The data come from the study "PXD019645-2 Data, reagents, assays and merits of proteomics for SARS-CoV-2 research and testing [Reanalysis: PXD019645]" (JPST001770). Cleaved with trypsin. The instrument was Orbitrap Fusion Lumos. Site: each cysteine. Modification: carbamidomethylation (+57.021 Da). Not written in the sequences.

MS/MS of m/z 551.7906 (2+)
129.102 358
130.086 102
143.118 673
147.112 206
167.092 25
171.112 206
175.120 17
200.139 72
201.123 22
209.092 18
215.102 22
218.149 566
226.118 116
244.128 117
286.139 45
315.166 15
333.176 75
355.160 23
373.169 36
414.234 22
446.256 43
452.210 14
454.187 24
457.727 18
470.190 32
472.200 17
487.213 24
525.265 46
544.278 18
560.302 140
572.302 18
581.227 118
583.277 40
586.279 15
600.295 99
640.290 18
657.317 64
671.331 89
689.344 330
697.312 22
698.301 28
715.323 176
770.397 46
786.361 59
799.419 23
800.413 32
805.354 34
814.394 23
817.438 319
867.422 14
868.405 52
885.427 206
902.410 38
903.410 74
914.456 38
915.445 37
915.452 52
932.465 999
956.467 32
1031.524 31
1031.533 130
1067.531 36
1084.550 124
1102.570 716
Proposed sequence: AVDKENLDAK (prob. 99%)
Mods: none
Molecular formula: C46H79N13O18
Error: +0.0 ppm
Intensity explained: 82%
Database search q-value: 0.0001
Peaks accounted for:
129.102 358 y_1-H2O
130.086 102 y_1-NH3
143.118 673 a_2
147.112 206 y_1
167.092 25 n/a
171.112 206 b_2
175.120 17 n/a
200.139 72 y_2-H2O
201.123 22 y_2-NH3
209.092 18 n/a
215.102 22 internal-VD
218.149 566 y_2
226.118 116 n/a
244.128 117 internal-DK
286.139 45 b_3
315.166 15 y_3-H2O
333.176 75 y_3
355.160 23 internal-DKE-H2O
373.169 36 internal-DKE
414.234 22 b_4
446.256 43 y_4
452.210 14 n/a
454.187 24 n/a
457.727 18 y_8-H2O^2
470.190 32 n/a
472.200 17 internal-ENLD
487.213 24 internal-DKEN
525.265 46 b_5-H2O
544.278 18 n/a
560.302 140 y_5
572.302 18 n/a
581.227 118 n/a
583.277 40 n/a
586.279 15 n/a
600.295 99 n/a
640.290 18 b_6-NH3
657.317 64 b_6
671.331 89 y_6-H2O
689.344 330 y_6
697.312 22 n/a
698.301 28 n/a
715.323 176 n/a
770.397 46 b_7
786.361 59 n/a
799.419 23 n/a
800.413 32 y_7-NH3
805.354 34 n/a
814.394 23 n/a
817.438 319 y_7
867.422 14 b_8-H2O
868.405 52 b_8-NH3
885.427 206 b_8
902.410 38 n/a
903.410 74 n/a
914.456 38 y_8-H2O
915.445 37 y_8-NH3
915.452 52 n/a
932.465 999 y_8
956.467 32 b_9
1031.524 31 n/a
1031.533 130 y_9
1067.531 36 n/a
1084.550 124 n/a
1102.570 716 p